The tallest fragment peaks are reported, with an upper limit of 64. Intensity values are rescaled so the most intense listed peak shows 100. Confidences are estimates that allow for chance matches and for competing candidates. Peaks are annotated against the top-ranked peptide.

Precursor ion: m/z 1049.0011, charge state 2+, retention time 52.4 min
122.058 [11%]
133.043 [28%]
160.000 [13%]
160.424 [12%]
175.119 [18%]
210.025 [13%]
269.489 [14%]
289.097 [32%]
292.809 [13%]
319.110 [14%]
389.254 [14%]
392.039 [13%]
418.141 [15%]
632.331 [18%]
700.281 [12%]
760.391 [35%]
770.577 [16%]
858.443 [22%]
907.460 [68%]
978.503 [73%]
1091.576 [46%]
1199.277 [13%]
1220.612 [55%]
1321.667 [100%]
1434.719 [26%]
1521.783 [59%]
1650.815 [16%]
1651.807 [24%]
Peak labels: {"175.119": "y1 +R", "389.254": "y3 +TL", "632.331": "y5 +NE", "760.391": "y6 +Q", "907.460": "y7 +F", "978.503": "y8 +A", "1091.576": "y9 +L", "1220.612": "y10 +E", "1321.667": "y11 +T", "1521.783": "y13 +SL", "1650.815": "y14 +E", "319.110": "b3 +SAC[+57.0215]", "289.097": "internal-C[+57.0215]Q", "133.043": "Imm-C(cam)", "1651.807": "y14 13C"}
Best match: SAC[+57.0215]QESLTELAFQNETLR - 0.99
Modifications: carbamidomethylation on C3
Precursor mass error: +1.5 ppm
Share of listed intensity explained: 76%
Cleavages seen: 12 of 17

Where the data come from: Digestion was done with trypsin. For these measurements the instrument was Q Exactive and fragmentation was done by HCD.